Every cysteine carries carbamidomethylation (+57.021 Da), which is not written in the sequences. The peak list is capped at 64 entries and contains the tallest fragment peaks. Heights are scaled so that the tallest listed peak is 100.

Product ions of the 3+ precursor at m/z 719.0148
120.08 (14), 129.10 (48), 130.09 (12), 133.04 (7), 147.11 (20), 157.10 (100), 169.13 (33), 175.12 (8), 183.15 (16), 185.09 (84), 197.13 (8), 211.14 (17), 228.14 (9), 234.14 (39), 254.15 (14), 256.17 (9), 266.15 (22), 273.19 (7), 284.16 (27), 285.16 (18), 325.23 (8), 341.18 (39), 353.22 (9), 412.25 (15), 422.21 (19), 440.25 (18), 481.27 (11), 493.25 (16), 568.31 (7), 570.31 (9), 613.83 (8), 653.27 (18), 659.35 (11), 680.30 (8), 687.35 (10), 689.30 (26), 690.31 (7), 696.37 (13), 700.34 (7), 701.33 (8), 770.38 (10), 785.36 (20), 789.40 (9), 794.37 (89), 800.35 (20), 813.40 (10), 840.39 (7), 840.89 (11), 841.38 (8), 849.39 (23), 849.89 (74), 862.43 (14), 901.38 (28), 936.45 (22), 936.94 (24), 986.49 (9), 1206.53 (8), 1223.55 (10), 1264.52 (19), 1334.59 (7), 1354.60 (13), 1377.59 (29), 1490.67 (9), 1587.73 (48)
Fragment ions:
157.10  a2
794.37  y14 2+
185.09  b2
849.89  y15-NH3 2+
129.10  y1-H2O
1587.73  y14
341.18  b4
234.14  y2
169.13  internal-PV-CO
1377.59  y12
901.38  y8
284.16  b3
689.30  y12 2+
849.39  y15-H2O 2+
266.15  b3-H2O
800.35  y7
147.11  y1
785.36  y14-H2O 2+
422.21  y4
285.16  internal-GVQ
653.27  y6
440.25  b5
211.14  internal-PI
183.15  internal-PI-CO
493.25  y5
412.25  a5
120.08  immonium F
254.15  internal-PVG
130.09  y1-NH3
481.27  internal-PVGVQ
687.35  internal-PILN[Ammonia-loss]EH
1490.67  y13
353.22  internal-PVGV
256.17  a3
228.14  internal-VQ
197.13  internal-PV
680.30  y12-H2O 2+
568.31  b6
133.04  immonium C(cam)
Rank 1: SPVGVQPILN[Ammonia-loss]EHTFCAGMSK
Est. probability: 70%
Next best: anything else (30%)

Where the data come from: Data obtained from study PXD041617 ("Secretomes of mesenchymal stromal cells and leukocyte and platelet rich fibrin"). Sample source (organism): Homo sapiens. Conditions of this sample: material: L-PRF conditioned medium; extract: conditioned medium, 3 kDa ultrafiltration. Proteins were subjected to digestion with trypsin. Fragmentation by HCD; spectra measured on LTQ Orbitrap Elite.